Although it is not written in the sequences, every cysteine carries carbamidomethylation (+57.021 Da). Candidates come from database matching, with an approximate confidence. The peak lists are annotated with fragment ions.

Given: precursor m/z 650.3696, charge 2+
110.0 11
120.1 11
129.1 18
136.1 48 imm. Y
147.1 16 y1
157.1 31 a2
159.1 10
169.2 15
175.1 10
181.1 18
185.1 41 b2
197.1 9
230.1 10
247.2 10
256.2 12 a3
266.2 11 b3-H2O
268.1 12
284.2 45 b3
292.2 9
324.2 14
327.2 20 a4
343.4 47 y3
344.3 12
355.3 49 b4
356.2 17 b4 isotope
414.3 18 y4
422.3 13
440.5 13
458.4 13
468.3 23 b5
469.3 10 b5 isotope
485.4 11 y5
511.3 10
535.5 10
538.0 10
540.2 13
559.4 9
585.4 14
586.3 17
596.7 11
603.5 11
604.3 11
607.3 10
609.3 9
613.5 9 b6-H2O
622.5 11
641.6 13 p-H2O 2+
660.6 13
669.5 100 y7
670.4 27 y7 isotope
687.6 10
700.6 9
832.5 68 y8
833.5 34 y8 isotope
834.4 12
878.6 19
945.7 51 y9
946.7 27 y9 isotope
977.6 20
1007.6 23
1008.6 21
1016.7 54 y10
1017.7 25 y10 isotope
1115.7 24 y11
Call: SPVALYPSAAPVK (0.99)
Mods: none; Chemical formula: C61H98N14O17; Theoretical neutral mass: 1298.7234 Da; Precursor mass error: +0.9 ppm; Intensity explained: 63%; Cleavages seen: 9 of 12; Source protein: Transmembrane protein (TGME49_276970, S8G1I4); Protein's organism: Toxoplasma gondii; Neutral mass: 1298.725 Da; Residues whose order the peaks leave open: S1-P2, P7-S8, P11-V12

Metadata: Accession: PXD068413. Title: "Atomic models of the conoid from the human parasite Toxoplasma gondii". In terms of species, the sample is from Toxoplasma gondii. Digested with trypsin. The measurements were made on Orbitrap Eclipse. The fragment scans are low resolution (about ±0.5 m/z).